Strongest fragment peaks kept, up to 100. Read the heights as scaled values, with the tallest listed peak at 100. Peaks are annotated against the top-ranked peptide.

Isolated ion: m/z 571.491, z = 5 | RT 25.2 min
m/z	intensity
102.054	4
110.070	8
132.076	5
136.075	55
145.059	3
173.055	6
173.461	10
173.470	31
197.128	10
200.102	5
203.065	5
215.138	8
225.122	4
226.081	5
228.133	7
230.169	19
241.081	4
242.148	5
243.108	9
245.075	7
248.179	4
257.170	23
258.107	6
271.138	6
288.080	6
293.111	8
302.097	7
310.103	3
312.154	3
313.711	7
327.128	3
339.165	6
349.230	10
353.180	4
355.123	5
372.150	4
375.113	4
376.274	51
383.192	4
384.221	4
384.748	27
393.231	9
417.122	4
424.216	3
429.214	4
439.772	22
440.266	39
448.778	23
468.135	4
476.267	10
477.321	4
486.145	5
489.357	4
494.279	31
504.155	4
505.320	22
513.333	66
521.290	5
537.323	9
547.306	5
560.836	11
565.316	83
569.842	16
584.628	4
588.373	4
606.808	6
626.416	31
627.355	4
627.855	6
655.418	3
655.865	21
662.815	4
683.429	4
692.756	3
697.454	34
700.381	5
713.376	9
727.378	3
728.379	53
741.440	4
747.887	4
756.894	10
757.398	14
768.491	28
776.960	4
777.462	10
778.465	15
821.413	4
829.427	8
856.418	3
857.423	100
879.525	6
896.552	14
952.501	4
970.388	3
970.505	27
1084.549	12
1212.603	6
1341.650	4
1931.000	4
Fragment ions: E immonium = 102.054, H immonium = 110.070, Y immonium = 136.075, int. DG-28 = 145.059, int. DG = 173.055, int. QA = 200.102, int. SD = 203.065, int. LN = 228.133, tag ion = 230.169, int. IQ = 242.148, int. NQ = 243.108, int. DE = 245.075, y2^2+ = 257.170, int. QE = 258.107, int. QAA = 271.138, int. DGD = 288.080, int. YE = 293.111, int. GDE = 302.097, y3^2+ = 313.711, y4^2+ = 349.230, int. NQE = 372.150, int. SDGD = 375.113, y1 = 376.274, int. IQAA = 384.221, y5^2+ = 384.748, b1 = 393.231, int. DGDE = 417.122, y6-17^2+ = 440.266, y6^2+ = 448.778, b2-18 = 476.267, b2 = 494.279, y7^2+ = 505.320, y2 = 513.333, a3 = 537.323, b3-18 = 547.306, y8-18^2+ = 560.836, b3 = 565.316, y8^2+ = 569.842, y3 = 626.416, y9^2+ = 627.355, y9^2+ isotope = 627.855, y10^2+ = 655.865, y4 = 697.454, a4 = 700.381, y11^2+ = 713.376, b4 = 728.379, y12-18^2+ = 747.887, y12^2+ = 756.894, y12^2+ isotope = 757.398, y5 = 768.491, y13^2+ = 821.413, a5 = 829.427, b5 = 857.423, y6-17 = 879.525, y6 = 896.552, b6-18 = 952.501, b6 = 970.505, b7 = 1084.549, b8 = 1212.603, b9 = 1341.650
Best hit: (tmt)-YTAYELNQESDGDEIQAALHK(tmt) 99%
Modified residues: a TMT 6/10/11-plex tag on the N-terminus and a TMT 6/10/11-plex tag on K21
Share of listed intensity explained: 81%
Bonds covered: 20 of 20
Order not shown by the fragments: none

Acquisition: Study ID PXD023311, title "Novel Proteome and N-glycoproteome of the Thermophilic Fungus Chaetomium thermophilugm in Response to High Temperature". The sample analysed here came from Thermochaetoides thermophila. Sample conditions: strain: CGMCC 3.17990; material: mycelium; medium: CCM medium; time: 3 days growth; temperature: 30, 50 and 55 °C mixed in one TMT set; fraction: 7. The digestion used trypsin. The fragmentation method was HCD, and the measurements were made on Q Exactive Plus.